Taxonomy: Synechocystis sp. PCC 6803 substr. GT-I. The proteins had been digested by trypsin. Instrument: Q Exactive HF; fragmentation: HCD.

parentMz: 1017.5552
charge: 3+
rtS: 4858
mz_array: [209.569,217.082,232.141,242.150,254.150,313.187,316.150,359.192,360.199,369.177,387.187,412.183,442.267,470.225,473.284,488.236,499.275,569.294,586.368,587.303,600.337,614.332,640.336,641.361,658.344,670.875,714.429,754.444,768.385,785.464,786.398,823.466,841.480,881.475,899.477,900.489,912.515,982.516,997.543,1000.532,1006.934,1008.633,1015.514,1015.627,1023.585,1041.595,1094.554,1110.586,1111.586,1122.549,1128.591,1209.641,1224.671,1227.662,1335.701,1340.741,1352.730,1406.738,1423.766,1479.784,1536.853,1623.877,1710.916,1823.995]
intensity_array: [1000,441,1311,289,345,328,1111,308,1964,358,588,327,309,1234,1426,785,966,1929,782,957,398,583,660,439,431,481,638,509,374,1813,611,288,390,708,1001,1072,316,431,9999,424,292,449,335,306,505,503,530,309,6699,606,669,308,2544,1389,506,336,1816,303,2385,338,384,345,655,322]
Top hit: TDVATVAQITQVLSSIAQLNPDAQIIQGR 99%
Modifications: none; Elemental formula: C131H224N38O45; Calculated mass: 3049.6408 Da; Mass error: +1.0 ppm; Protein: Sll0572 protein (sll0572, P74734); Species: Synechocystis sp.; Residues the ladder does not order: T1-D2, G28-R29
Fragment matches:
ion	m/z
y2 +GR	232.141
y3 +Q	360.199
y4 +I	473.284
y5 +I	586.368
y6 +Q	714.429
y7 +A	785.464
y8 +D	900.489
y9 +P	997.543
y9^2	499.275
y10 +N	1111.586
y11 +L	1224.671
y12 +Q	1352.730
y13 +A	1423.766
y14 +I	1536.853
y15 +S	1623.877
y16 +S	1710.916
y17 +L	1823.995
b2 +TD	217.082
b3 +V	316.150
b4 +A	387.187
b5 +T	488.236
b6 +V	587.303
b7 +A	658.344
b8 +Q	786.398
b9 +I	899.477
b10 +T	1000.532
b11 +Q	1128.591
b12 +V	1227.662
b13 +L	1340.741
y10-NH3	1094.554
y12-NH3	1335.701
y13-NH3	1406.738
b4-H2O	369.177
b5-H2O	470.225
b6-H2O	569.294
b7-H2O	640.336
b8-H2O	768.385
b9-H2O	881.475
b10-H2O	982.516
b11-H2O	1110.586
b12-H2O	1209.641
a4	359.192
internal-QI	242.150
internal-AQI	313.187
internal-PDAQ	412.183
internal-ITQV	442.267